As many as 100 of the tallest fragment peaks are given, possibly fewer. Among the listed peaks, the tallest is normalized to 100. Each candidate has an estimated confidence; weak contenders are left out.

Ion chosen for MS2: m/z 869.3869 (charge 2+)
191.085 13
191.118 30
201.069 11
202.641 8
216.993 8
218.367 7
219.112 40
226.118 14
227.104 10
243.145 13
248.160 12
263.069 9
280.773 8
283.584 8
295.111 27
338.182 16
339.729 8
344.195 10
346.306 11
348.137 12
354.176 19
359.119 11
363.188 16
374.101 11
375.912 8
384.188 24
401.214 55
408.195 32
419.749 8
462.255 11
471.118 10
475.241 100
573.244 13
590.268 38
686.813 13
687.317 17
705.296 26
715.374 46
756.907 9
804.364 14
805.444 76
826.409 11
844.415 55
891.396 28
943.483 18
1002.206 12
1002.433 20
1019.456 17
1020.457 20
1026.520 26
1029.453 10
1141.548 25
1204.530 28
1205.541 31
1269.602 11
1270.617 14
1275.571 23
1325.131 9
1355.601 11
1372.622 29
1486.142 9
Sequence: MSFPAGQQSVDDHYR
Confidence: very high
Calculated mass: 1736.7577 Da; Precursor error: +0.9 ppm; Bond coverage: 10 of 14; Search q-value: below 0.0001; Precursor neutral mass: 1736.759 Da; Residues the ladder does not order: M1-F3, G6-Q7, Y14-R15
Peak identities:
- 338.182: y(2)
- 475.241: y(3)
- 590.268: y(4)
- 705.296: y(5)
- 804.364: y(6)
- 891.396: y(7)
- 1019.456: y(8)
- 1204.530: y(10)
- 1275.571: y(11)
- 1372.622: y(12)
- 686.813: y(12)²⁺
- 1002.433: y(8)-NH3
- 1355.601: y(12)-NH3
- 201.069: b(2)-H2O
- 348.137: b(3)-H2O
- 573.244: b(6)-H2O
- 191.085: a(2)
- 226.118: PAG internal
- 354.176: PAGQ internal
- 687.317: y(12)²⁺+i
- 1020.457: y(8)+i
Looks chimeric with: FAADQDM[+15.9949]VEGSGLPER [z=2] - b(2) 219.112, y(3) 401.214, y(7) 715.374, y(8) 844.415, y(9) 943.483, y(11) 1205.541

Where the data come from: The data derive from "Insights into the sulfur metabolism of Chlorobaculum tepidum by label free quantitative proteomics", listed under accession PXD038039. The sample was prepared from Chlorobaculum tepidum TLS. Sample details: material: whole cell lysate; time: 40 hours post incubation. Peptides were produced with trypsin as the protease. Fragmented by HCD.